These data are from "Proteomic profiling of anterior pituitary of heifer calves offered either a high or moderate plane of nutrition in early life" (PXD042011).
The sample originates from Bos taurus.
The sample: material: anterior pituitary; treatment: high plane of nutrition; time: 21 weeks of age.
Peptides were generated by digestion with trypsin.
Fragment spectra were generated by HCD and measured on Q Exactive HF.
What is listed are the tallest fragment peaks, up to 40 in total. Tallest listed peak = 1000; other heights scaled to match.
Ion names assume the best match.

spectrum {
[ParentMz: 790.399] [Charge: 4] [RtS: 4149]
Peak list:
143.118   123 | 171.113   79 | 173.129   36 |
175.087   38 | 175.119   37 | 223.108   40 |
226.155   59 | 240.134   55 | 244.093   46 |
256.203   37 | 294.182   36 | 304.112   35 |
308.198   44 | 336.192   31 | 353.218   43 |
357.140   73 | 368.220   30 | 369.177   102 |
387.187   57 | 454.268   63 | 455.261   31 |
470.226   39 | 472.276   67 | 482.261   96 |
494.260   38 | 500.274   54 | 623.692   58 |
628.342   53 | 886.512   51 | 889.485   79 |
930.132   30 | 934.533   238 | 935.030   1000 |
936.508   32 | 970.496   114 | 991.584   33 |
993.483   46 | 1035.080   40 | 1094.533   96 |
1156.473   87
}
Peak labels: 175.119 (y1) | 889.485 (y17++) | 930.132 (y27+++) | 970.496 (y10) | 1156.473 (b11)
Proposed peptide: [+42.0106]-AEKPGQDADSDPKPTVLFLHPDLGVGGAER [tentative, 60%]; alternatively something else [tentative, 40%]